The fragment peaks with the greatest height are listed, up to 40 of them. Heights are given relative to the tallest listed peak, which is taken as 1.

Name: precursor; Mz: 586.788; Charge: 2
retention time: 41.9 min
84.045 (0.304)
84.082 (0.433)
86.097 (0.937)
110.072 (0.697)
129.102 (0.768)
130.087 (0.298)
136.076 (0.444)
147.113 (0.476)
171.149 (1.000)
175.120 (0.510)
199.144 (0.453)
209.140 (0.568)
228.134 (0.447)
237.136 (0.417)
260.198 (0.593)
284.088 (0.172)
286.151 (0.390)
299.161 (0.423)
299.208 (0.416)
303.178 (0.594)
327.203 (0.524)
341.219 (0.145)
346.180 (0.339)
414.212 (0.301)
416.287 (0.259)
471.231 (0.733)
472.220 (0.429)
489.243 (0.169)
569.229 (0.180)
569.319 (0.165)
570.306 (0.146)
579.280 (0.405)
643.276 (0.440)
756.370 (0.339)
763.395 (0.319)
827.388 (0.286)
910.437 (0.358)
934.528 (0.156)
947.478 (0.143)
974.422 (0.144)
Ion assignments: 147.113 (y1 +K) | 643.276 (y5) | 756.370 (y6 +L) | 827.388 (y7 +A) | 974.422 (y8 +M[+15.9949]) | 199.144 (b2 +VV) | 346.180 (b3 +M[+15.9949]) | 129.102 (y1-H2O) | 130.087 (y1-NH3) | 569.229 (y4-NH3) | 579.280 (y5-CH4SO) | 763.395 (y7-CH4SO) | 910.437 (y8-CH4SO) | 569.319 (b6-H2O) | 171.149 (a2) | 84.045 (Imm-E-H2O) | 84.082 (Imm-K-NH3) | 86.097 (Imm-L/I) | 136.076 (Imm-Y)
Call: VVM[+15.9949]ALGEYM[+15.9949]K, probability 0.99
Mods: oxidation on M3 and oxidation on M9
Molecular formula: C51H85N11O16S2
Calculated monoisotopic mass: 1171.5617 Da
Explained intensity: 50%
Cleavages seen: 5 of 9
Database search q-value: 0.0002
Order taken from the database: G6-M9

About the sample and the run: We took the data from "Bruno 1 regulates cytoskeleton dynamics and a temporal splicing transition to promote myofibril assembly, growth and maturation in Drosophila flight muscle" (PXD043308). Sample organism: Drosophila melanogaster. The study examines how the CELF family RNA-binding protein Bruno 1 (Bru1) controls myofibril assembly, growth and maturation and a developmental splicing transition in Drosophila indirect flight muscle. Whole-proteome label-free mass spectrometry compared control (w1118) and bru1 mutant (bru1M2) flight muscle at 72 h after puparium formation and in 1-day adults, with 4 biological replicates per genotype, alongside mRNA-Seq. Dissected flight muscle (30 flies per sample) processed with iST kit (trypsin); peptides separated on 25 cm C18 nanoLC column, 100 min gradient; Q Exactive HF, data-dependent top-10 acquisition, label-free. Recorded for this sample: material: flight muscle. Enzyme: trypsin. The fragmentation method was HCD, and the measurements were made on Q Exactive HF.